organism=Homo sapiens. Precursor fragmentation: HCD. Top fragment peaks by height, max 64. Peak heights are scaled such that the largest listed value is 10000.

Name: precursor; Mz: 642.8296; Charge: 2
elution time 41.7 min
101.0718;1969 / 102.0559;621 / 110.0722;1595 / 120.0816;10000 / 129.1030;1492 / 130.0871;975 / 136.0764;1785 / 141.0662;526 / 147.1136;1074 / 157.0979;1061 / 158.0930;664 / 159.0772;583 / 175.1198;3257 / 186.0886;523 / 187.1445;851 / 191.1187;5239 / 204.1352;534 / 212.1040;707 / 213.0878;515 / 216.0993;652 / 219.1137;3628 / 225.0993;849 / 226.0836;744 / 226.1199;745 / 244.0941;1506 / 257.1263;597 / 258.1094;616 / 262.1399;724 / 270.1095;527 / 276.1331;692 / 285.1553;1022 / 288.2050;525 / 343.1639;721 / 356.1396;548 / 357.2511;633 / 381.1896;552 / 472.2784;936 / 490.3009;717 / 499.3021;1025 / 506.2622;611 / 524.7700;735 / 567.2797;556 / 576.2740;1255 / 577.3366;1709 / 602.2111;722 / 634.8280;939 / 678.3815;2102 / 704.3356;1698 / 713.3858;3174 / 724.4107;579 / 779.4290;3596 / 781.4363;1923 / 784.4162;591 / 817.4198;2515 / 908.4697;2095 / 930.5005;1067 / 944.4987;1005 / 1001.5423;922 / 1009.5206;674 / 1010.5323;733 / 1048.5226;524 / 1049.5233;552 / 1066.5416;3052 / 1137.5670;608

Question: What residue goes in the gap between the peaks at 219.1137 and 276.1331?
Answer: Observed difference: 57.0194. Matching residue: glycine (G). Residue mass: 57.0215.

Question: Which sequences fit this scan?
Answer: FAGTETTSTTLR
Probability: 0.99
Other candidates: none

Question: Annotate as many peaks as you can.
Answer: 102.06 = imm E, 120.08 = imm F, 141.07 = int(GT-H2O), 158.09 = y1-NH3, 159.08 = int(GT), 175.12 = y1, 191.12 = a2, 219.11 = b2, 276.13 = b3, 288.21 = y2, 490.30 = y4, 524.77 = y10-H2O++, 577.34 = y5, 678.38 = y6, 779.43 = y7, 908.47 = y8, 1009.52 = y9, 1010.53 = y9 M+1, 1048.52 = y10-H2O, 1049.52 = y10-NH3, 1066.54 = y10